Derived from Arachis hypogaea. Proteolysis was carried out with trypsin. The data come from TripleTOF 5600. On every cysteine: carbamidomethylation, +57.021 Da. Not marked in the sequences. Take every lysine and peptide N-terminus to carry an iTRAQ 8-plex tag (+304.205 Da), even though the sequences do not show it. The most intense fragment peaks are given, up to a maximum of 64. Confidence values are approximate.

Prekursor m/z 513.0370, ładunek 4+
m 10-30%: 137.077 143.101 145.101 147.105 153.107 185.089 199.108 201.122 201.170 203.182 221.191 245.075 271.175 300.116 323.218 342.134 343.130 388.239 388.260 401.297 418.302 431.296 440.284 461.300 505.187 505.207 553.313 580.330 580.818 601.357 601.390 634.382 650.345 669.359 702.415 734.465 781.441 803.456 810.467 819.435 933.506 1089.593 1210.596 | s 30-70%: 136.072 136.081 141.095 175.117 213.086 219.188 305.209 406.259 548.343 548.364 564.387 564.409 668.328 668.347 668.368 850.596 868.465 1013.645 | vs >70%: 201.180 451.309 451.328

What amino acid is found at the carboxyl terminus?
K, lysine.

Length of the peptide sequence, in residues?
It contains 12 residues.

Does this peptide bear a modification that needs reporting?
No, none to report.

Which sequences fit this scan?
{"TFDLSPDEYILK": "secure"}

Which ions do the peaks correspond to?
305.209 intact tag
406.259 b1+
451.309 y1+
564.409 y2+
650.345 b3-H2O+
668.347 b3+
781.441 b4+
868.465 b5+

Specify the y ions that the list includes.
y1 and y2.